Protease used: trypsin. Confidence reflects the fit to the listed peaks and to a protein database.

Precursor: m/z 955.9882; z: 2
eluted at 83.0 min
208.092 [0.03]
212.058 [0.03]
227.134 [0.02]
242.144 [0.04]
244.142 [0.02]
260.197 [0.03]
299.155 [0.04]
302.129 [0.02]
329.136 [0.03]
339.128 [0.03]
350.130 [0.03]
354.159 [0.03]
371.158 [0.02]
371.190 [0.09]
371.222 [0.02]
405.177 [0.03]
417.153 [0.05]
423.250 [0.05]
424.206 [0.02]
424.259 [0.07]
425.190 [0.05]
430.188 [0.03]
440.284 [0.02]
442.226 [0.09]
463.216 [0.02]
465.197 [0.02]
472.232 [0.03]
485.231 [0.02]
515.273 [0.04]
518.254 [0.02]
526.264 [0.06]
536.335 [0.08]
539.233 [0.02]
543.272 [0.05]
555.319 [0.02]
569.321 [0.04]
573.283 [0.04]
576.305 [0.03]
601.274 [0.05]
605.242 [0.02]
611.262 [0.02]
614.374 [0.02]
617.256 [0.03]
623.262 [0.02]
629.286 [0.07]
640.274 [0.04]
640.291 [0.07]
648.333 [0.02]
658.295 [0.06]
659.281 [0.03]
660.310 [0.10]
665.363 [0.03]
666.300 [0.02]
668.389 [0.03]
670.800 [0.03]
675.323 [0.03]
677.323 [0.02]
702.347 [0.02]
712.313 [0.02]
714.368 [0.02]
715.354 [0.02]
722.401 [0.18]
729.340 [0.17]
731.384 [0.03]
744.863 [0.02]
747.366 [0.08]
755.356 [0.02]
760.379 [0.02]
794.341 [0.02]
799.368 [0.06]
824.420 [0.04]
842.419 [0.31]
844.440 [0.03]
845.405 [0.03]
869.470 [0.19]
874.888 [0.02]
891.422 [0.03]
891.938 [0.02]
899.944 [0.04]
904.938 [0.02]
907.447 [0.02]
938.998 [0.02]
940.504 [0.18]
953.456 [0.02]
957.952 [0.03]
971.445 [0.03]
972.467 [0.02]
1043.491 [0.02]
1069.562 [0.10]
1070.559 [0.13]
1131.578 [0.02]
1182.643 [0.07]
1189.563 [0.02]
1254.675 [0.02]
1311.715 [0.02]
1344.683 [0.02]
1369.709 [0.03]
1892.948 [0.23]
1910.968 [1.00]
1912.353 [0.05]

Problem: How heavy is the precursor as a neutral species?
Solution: 1909.962 Da = 2 × (m/z − 1.00728).

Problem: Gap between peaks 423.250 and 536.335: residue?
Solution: For a gap of 113.085, the match is leucine or isoleucine (L/I), with residue mass 113.084.

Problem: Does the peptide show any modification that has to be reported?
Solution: No modification to report.

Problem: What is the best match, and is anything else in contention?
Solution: LQEATDALEAFGEIYLK - 99%

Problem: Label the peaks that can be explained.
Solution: p (1910.968); b8 (842.419); y7 (869.470); y8 (940.504); y6 (722.401); b7 (729.340); y9 M+1 (1070.559); y9 (1069.562); b4 (442.226); b3 (371.190); y4 (536.335); b6-H2O (640.291); y10 (1182.643); y9-H2O^2 (526.264); b6 (658.295); y3 (423.250); b5 (543.272); b2 (242.144); b8-H2O (824.420); EAFG internal (405.177); QEAT internal (430.188); b9 (971.445); b3-NH3 (354.159); y2 (260.197); b7-NH3 (712.313); GEIY internal (463.216); b11 (1189.563); b9-H2O (953.456)

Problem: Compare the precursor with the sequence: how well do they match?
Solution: Calculated m/z: 955.9909; error: -2.9 ppm.

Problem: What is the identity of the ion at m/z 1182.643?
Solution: The peak at m/z 1182.643 belongs to y10, i.e. the last 10 residues (LEAFGEIYLK), charge 1+.

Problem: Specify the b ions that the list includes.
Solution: b2, b3, b4, b5, b6, b7, b8, b9 and b11.